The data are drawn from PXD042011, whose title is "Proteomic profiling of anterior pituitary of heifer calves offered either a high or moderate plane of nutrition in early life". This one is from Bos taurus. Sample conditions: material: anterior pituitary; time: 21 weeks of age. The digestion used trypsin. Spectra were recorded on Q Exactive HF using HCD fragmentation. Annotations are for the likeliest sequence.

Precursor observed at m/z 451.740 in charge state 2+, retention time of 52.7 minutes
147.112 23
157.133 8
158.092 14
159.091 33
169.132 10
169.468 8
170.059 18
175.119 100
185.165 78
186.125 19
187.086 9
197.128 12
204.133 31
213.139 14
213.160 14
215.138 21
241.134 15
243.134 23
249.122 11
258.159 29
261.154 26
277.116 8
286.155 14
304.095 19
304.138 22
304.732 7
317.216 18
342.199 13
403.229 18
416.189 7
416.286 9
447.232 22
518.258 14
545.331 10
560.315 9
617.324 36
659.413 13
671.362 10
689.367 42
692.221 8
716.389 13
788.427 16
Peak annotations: 158.092 = y_1-NH3 | 159.091 = Imm-W | 175.119 = y_1 | 258.159 = a_2 | 286.155 = b_2 | 403.229 = y_3 | 518.258 = y_4 | 617.324 = y_5 | 716.389 = y_6
Top candidate: WVVDLDR
Conf.: 99%
Modified residues: none
Elemental formula: C41H63N11O12
Monoisotopic mass: 901.4658 Da
Explained intensity: 32%
Cleavages seen: 5 of 6
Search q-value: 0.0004
Protein match: Fibronectin type III domain-containing protein 1 (FNDC1, E1BI51)
Location: 1374-1380
Protein's organism: Bos taurus
Residues whose order the peaks leave open: L5-D6